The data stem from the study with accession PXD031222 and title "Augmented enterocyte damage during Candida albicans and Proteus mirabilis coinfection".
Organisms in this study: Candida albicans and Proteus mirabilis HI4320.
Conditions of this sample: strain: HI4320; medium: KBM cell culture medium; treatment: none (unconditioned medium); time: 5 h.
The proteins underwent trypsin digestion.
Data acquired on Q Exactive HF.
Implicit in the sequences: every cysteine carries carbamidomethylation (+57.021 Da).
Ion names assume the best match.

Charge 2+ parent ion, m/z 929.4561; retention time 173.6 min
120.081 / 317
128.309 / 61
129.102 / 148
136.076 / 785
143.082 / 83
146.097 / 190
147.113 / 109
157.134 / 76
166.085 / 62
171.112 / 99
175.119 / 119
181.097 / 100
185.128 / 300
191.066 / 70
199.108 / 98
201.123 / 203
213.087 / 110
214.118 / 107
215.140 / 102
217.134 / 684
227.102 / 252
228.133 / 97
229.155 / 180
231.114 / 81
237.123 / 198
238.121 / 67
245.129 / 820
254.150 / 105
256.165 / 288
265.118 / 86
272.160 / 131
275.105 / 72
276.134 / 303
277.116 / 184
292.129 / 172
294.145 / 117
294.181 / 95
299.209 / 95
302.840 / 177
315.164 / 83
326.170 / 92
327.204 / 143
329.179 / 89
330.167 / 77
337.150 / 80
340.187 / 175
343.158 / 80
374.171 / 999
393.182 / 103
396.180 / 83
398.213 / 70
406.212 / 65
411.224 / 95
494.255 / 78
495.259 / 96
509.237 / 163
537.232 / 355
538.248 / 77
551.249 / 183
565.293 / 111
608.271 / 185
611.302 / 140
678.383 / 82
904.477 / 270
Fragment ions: 374.171 -> b(3) | 245.129 -> b(2) | 136.076 -> imm Y | 217.134 -> a(2) | 537.232 -> b(4) | 120.081 -> imm F | 276.134 -> QF internal | 185.128 -> LA internal | 256.165 -> LAA internal | 904.477 -> y(8) | 227.102 -> PE internal | 146.097 -> a(1) | 608.271 -> b(5) | 277.116 -> EF internal | 340.187 -> PEL internal | 509.237 -> a(4) | 129.102 -> y(1)-H2O | 611.302 -> PELAAE internal | 565.293 -> y(5) | 147.113 -> y(1) | 199.108 -> PE-CO internal | 294.181 -> y(2) | 411.224 -> PELA internal | 143.082 -> AA internal | 678.383 -> y(6) | 494.255 -> y(4) | 157.134 -> LA-CO internal
Ranking:
- [Delta:H(2)C(2)]-FAEYAAQFPELAAEFK (0.90)
Calculated mass: 1856.8985 Da; Error: -0.5 ppm; Share of listed intensity explained: 65%; From protein: Transketolase (tktA, B4EUH6); Position in protein: 311-326; Neutral mass: 1856.898 Da; Order not shown by the fragments: F1-A2, A6-F8, P9-E10, A13-E14